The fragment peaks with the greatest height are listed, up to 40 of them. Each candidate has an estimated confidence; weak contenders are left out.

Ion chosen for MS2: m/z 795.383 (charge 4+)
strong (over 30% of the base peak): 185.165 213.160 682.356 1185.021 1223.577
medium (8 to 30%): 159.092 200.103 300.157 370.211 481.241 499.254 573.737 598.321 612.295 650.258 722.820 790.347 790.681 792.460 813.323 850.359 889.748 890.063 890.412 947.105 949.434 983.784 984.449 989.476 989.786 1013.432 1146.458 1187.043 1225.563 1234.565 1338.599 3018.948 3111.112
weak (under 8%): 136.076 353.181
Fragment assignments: {"y5": 650.258, "y6": 813.323, "y8": 1013.432, "y10": 1223.577, "y10(2+)": 612.295, "y11": 1338.599, "y20(2+)": 1185.021, "y20(3+)": 790.347, "y21(2+)": 1234.565, "y23(3+)": 889.748, "b2": 213.160, "y21-H2O(2+)": 1225.563, "b8-H2O": 792.460, "a2": 185.165, "internal-AQ": 200.103, "internal-EGL": 300.157, "internal-GLAQ": 370.211, "immonium Y": 136.076, "y20(3+) isotope": 790.681}
Top hit: LVEGLAQVPQGHCEEHLDPLSIYCEQDR
Est. probability: 90%
Modified residues: none; Molecular formula: C136H212N38O46S2; Theoretical neutral mass: 3177.4859 Da; Matched intensity: 62%; Bonds covered: 9 of 27; Source protein: Tripartite motif-containing protein 72 (Trim72, Q1XH17); Protein's organism: Mus musculus; Measured neutral mass: 3177.503 Da; Residues the ladder does not order: L1-V2, E3-L5, A6-Q7, P9-L17, P19-L20, S21-I22, C24-R28

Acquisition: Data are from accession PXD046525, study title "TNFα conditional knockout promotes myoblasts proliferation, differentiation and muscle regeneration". Sampled organism(s): Mus musculus. Sample details: material: primary myoblasts; genotype: floxed control (Tnf flox); time: 2 days differentiation; extract: nuclear protein fraction. Proteolytic enzyme: trypsin. The instrument in this experiment was Orbitrap Exploris 480; ions were fragmented by HCD.